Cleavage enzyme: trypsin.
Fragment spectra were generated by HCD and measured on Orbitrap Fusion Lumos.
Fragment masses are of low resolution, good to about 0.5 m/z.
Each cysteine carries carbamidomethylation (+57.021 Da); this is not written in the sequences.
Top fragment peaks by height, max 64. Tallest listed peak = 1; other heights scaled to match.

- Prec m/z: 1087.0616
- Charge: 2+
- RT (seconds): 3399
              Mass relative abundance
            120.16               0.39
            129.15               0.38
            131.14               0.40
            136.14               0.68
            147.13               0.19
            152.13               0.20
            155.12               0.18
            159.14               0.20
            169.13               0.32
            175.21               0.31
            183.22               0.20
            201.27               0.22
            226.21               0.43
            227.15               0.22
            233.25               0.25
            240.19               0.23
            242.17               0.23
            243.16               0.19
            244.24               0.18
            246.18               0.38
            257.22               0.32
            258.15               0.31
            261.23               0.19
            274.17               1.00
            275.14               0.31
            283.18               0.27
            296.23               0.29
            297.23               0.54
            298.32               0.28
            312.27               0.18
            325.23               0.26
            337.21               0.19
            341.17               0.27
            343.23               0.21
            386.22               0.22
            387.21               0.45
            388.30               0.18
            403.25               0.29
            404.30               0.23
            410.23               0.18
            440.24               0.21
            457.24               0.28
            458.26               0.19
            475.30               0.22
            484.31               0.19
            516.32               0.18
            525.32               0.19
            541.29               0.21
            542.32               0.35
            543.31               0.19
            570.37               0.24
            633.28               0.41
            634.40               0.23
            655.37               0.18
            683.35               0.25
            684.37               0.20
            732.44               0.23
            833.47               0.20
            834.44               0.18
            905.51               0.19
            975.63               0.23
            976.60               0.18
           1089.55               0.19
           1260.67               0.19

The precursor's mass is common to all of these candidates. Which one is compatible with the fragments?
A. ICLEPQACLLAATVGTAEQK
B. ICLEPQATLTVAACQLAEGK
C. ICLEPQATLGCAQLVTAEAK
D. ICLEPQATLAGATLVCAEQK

Choose A, ICLEPQACLLAATVGTAEQK. Totals of matched b and y ions: 11 for A, 6 for B, 5 for C and 8 for D.

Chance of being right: 0.90
Interpreted peaks: 129.15 -> y1-H2O | 147.13 -> y1 | 246.18 -> a2 | 257.22 -> y2-H2O | 274.17 -> b2 | 386.22 -> y3-H2O | 387.21 -> b3 | 457.24 -> y4-H2O | 475.30 -> y4 | 516.32 -> b4 | 633.28 -> y6 | 732.44 -> y7 | 833.47 -> y8 | 975.63 -> y10 | 976.60 -> y10 iso1